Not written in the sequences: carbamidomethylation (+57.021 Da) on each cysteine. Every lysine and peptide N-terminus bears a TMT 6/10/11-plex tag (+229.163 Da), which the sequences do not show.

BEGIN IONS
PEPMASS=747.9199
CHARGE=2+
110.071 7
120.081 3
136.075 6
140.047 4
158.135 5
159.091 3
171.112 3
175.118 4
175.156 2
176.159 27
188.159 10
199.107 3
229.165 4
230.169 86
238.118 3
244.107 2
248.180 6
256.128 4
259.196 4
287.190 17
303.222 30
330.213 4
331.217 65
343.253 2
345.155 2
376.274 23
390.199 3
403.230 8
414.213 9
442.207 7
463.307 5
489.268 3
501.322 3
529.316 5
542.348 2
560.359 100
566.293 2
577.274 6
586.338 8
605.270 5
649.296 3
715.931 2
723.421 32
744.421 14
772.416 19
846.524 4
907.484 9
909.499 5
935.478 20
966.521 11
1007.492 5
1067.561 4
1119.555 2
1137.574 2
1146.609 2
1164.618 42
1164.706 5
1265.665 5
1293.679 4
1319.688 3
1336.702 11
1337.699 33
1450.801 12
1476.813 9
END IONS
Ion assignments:
- 136.075: immonium Y
- 159.091: immonium W
- 171.112: internal PT-CO
- 199.107: internal PT
- 230.169: whole tag
- 238.118: internal PTG-H2O
- 244.107: internal GW
- 256.128: internal PTG
- 303.222: a(1)
- 331.217: b(1)
- 345.155: internal TGW
- 376.274: y(1)
- 442.207: internal PTGW
- 463.307: y(2)
- 501.322: a(3)
- 529.316: b(3)
- 542.348: y(3)-H2O
- 560.359: y(3)
- 586.338: b(4)
- 605.270: internal PTGWY
- 723.421: y(4)
- 744.421: a(5)
- 772.416: b(5)
- 907.484: a(6)
- 909.499: y(5)
- 935.478: b(6)
- 966.521: y(6)
- 1067.561: y(7)
- 1119.555: b(8)
- 1146.609: y(8)-H2O
- 1164.618: y(8)
Peptide matches:
- TPTGWYPSK, 99%
Modified residues: only the fixed ones
Theoretical neutral mass: 1493.8284 Da
Mass error: -2.1 ppm
Share of listed intensity explained: 70%
Species: Nematostella vectensis
Neutral mass: 1493.825 Da

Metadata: Species sampled: Nematostella vectensis. The sample: material: decellularized mesoglea (extracellular matrix). The protease used was trypsin. Which instrument? Q Exactive.